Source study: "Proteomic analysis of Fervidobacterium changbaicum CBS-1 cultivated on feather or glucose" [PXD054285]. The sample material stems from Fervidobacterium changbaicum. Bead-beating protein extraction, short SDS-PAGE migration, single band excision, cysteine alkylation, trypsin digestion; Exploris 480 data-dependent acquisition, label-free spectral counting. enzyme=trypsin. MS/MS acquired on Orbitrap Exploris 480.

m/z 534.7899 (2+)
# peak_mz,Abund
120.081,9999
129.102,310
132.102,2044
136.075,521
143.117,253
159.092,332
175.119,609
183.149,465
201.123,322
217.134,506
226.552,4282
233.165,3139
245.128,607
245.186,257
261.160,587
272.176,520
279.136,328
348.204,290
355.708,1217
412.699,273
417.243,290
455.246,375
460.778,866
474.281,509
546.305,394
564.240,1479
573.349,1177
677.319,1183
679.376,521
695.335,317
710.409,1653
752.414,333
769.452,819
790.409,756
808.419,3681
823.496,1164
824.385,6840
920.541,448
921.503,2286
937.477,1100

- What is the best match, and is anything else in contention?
  1. FLERYDLL (99%)

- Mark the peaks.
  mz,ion
120.081,imm(F)
132.102,y1
136.075,imm(Y)
233.165,a2
245.186,y2
261.160,b2
412.699,b6^2
546.305,b4
564.240,internal-ERYD
679.376,y5
790.409,y6-H2O
808.419,y6
824.385,b6
921.503,y7
937.477,b7

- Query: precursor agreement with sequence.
  The mass error is +0.1 ppm, as the calculated m/z is 534.7898.

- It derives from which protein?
  PLP-dependent aminotransferase family protein (CBS1_01045, A0ABX5QUP2), residues 289 to 296.

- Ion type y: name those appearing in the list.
  y1, y2, y5, y6 and y7.

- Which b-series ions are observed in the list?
  b2, b4, b6 and b7.